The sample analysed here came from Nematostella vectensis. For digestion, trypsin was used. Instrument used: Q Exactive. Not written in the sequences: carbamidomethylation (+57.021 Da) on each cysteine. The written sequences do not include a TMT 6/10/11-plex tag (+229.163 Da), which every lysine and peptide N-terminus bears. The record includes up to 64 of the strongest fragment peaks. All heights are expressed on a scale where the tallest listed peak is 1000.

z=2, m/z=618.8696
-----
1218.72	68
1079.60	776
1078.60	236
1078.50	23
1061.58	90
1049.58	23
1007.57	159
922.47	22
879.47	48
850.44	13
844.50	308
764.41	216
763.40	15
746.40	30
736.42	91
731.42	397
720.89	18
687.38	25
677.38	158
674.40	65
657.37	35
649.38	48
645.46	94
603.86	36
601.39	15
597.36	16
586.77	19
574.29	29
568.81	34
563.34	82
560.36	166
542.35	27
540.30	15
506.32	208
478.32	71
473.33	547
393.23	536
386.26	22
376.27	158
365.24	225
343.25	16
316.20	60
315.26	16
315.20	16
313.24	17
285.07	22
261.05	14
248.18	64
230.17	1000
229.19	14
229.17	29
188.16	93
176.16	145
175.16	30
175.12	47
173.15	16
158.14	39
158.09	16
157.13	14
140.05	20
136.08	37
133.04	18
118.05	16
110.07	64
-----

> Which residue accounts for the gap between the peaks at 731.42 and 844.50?
The residue matching the gap of 113.08 is leucine or isoleucine (L/I), residue mass 113.08.

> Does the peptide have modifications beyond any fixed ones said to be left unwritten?
No, there is none to report.

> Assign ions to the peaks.
whole tag: 230.17
y2: 473.33
b1: 393.23
y5: 731.42
y6: 844.50
a1: 365.24
b5: 764.41
b2: 506.32
y3: 560.36
b4: 677.38
y1: 376.27
a5: 736.42
b3: 563.34
a2: 478.32
y4: 674.40
a4: 649.38
Y immonium: 136.08
y4-NH3: 657.37
b5-H2O: 746.40
y3-H2O: 542.35

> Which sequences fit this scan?
YIGNSPK, probability 0.99

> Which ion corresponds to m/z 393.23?
At m/z 393.23: b1, corresponding to the first residue (Y), charge 1+.

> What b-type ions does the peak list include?
b1, b2, b3, b4 and b5.

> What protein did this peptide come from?
Acyl-coenzyme A thioesterase 13 (NEMVEDRAFT_v1g116881, A7SG16), residues 136 to 142.